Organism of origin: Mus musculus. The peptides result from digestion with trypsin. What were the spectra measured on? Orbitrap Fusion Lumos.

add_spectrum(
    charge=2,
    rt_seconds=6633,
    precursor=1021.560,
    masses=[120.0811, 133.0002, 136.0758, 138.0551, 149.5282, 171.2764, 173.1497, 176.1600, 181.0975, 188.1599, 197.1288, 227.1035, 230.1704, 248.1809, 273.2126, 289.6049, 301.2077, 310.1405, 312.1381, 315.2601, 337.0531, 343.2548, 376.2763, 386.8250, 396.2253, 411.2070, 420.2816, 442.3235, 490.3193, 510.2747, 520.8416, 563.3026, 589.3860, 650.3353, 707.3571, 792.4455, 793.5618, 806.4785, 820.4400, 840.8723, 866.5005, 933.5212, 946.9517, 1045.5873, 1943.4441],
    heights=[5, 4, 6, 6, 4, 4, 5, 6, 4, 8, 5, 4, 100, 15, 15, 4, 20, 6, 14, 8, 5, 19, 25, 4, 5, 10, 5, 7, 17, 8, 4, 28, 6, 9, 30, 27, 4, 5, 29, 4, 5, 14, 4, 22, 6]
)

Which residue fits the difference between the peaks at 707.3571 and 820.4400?
The residue mass of leucine or isoleucine (L/I) is 113.0841, which matches the gap of 113.0829.

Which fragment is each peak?
376.2763,y_1+ +K(tmt)
490.3193,y_2+ +N
589.3860,y_3+ +V
301.2077,b_1+ +(tmt)-A
563.3026,b_3+ +FD
650.3353,b_4+ +S
707.3571,b_5+ +G
820.4400,b_6+ +I
933.5212,b_7+ +I
1045.5873,y_7-CH4SO+
273.2126,a_1+
420.2816,a_2+
792.4455,a_6+
120.0811,immonium F
230.1704,intact tag

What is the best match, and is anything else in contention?
(tmt)-AFDSGIIPM(ox)EFVNK(tmt), 99%

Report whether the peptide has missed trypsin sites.
The peptide contains none.